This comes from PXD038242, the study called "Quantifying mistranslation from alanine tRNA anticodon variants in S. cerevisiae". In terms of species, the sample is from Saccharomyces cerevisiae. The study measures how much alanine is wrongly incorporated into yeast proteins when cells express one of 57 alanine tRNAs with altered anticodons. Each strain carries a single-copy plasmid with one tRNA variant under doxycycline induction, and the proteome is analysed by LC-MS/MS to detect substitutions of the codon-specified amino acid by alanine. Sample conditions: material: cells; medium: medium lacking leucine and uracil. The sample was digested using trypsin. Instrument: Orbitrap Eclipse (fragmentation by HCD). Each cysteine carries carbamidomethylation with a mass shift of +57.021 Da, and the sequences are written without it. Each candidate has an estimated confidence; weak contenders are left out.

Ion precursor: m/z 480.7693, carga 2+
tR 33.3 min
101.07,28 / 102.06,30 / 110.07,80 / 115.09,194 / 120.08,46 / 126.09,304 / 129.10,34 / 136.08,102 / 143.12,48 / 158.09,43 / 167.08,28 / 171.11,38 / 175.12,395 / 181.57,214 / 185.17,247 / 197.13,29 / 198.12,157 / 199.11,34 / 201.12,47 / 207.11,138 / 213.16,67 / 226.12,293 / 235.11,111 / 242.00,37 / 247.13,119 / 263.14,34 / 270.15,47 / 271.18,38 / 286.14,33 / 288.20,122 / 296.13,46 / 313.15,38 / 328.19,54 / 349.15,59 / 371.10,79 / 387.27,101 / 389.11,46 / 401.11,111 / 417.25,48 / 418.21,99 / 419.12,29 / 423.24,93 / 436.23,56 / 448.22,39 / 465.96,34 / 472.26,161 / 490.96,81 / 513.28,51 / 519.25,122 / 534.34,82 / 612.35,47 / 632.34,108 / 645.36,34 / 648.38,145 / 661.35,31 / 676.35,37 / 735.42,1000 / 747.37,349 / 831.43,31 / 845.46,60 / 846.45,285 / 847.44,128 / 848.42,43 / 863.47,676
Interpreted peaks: 175.12 -> y(1) | 288.20 -> y(2) | 387.27 -> y(3) | 534.34 -> y(4) | 648.38 -> y(5) | 735.42 -> y(6) | 863.47 -> y(7) | 226.12 -> b(2) | 313.15 -> b(3) | 158.09 -> y(1)-NH3 | 271.18 -> y(2)-NH3 | 845.46 -> y(7)-H2O | 846.45 -> y(7)-NH3 | 423.24 -> y(7)-H2O(2+) | 296.13 -> b(3)-NH3 | 198.12 -> a(2) | 472.26 -> precursor-NH3(2+) | 185.17 -> int(VI-CO) | 213.16 -> int(VI) | 349.15 -> int(SNF) | 448.22 -> int(SNFV) | 101.07 -> immonium Q | 120.08 -> immonium F
Putative peptide: PQSNFVIR - 0.99
Precursor mass error: +5.4 ppm
Matched intensity: 56%
Bond coverage: 7 of 7
Protein's organism: Saccharomyces cerevisiae
Measured neutral mass: 959.524 Da
Residues whose order the peaks leave open: none